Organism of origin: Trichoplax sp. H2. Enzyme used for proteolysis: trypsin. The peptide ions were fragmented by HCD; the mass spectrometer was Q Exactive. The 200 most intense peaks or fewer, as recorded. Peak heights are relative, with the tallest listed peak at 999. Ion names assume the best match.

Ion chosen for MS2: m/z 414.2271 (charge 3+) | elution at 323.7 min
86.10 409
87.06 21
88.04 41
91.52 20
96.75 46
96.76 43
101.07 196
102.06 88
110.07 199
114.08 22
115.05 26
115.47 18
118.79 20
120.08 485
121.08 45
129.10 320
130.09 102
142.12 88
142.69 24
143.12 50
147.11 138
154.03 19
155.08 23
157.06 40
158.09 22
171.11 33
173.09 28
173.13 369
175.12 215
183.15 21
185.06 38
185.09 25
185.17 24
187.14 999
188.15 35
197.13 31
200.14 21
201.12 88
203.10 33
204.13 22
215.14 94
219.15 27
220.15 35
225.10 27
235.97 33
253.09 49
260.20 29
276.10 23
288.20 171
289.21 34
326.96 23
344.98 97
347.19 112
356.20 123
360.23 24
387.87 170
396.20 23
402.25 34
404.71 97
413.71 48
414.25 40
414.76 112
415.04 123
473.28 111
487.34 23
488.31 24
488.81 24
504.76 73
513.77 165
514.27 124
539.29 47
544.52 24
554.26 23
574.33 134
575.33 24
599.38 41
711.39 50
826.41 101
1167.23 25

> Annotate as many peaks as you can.
175.12  y1 +R
402.25  y3 +VQ
473.28  y4 +A
574.33  y5 +T
711.39  y6 +H
356.20  y6^2+
826.41  y7 +D
513.77  y9^2+ +SI
215.14  b2 +TI
158.09  y1-NH3
347.19  y6-H2O^2+
404.71  y7-H2O^2+
504.76  y9-H2O^2+
197.13  b2-H2O
187.14  a2
143.12  AV-CO internal
155.08  TA-H2O internal
171.11  AV internal
173.09  TA internal
173.13  IS-CO internal
201.12  IS internal
225.10  DH-CO internal
253.09  DH internal
86.10  immonium L/I
88.04  immonium D
101.07  immonium Q
110.07  immonium H
188.15  a2 13C
514.27  y9^2+ 13C
575.33  y5 13C

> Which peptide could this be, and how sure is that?
1) TISIDHTAVQR (confidence 99%)